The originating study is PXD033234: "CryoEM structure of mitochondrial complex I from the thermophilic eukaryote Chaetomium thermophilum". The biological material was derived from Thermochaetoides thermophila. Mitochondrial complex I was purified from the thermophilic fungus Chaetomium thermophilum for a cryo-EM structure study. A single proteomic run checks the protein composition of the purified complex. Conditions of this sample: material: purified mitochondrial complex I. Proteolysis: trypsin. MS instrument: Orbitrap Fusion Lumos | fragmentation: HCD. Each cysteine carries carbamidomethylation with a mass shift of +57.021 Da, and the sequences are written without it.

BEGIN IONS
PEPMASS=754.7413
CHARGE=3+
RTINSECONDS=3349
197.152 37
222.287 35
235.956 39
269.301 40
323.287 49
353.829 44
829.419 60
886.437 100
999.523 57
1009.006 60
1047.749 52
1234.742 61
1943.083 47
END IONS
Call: [+42.0106]-ATPEVILQGVNVLGPVNDTQR (prob. 60%)
Peak annotations:
886.44 → y8
829.42 → y7
999.52 → y9